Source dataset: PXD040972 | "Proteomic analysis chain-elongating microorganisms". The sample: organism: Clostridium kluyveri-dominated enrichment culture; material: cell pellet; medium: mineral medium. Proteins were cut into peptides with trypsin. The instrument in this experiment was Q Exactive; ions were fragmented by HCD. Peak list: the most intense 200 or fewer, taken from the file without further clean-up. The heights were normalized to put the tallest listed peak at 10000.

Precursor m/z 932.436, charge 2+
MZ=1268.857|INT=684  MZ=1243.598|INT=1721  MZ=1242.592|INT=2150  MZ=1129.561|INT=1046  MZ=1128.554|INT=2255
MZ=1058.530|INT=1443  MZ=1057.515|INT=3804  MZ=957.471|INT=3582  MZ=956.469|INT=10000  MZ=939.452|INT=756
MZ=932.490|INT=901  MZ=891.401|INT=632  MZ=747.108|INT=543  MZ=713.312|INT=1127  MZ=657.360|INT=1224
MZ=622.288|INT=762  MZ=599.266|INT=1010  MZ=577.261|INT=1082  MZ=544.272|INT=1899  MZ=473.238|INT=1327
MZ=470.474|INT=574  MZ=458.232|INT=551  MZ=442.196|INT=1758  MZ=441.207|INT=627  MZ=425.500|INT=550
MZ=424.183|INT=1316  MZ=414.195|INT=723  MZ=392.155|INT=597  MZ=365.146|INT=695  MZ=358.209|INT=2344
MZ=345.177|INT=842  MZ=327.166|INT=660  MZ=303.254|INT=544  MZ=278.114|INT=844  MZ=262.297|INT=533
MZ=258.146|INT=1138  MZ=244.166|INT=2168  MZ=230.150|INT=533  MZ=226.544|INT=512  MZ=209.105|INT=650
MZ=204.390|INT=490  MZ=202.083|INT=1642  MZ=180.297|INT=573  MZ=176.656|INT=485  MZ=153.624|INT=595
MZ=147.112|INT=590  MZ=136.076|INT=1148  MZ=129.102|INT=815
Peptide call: SGISNYNATPSDIADNPK
Match confidence: high, 99%
Modified residues: none | Formula: C78H122N22O31 | Calculated monoisotopic mass: 1862.8646 Da | Share of listed intensity explained: 77% | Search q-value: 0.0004 | Precursor neutral mass: 1862.857 Da | Residues whose order the peaks leave open: S1-I3, N5-Y6, P10-D12
Fragment ions: 129.102 -> y1-H2O+; 136.076 -> Imm-Y; 147.112 -> y1+; 202.083 -> int. SN; 230.150 -> a3+; 244.166 -> y2+; 258.146 -> b3+; 278.114 -> int. NY; 327.166 -> b4-H2O+; 345.177 -> b4+; 358.209 -> y3+; 365.146 -> int. SNY; 392.155 -> int. NYN; 441.207 -> b5-H2O+; 442.196 -> b5-NH3+; 473.238 -> y4+; 544.272 -> y5+; 599.266 -> int. PSDIAD; 622.288 -> b6+; 657.360 -> y6+; 939.452 -> y9-NH3+; 956.469 -> y9+; 957.471 -> y9+ iso1; 1057.515 -> y10+; 1128.554 -> y11+; 1129.561 -> y11+ iso1; 1242.592 -> y12+; 1243.598 -> y12+ iso1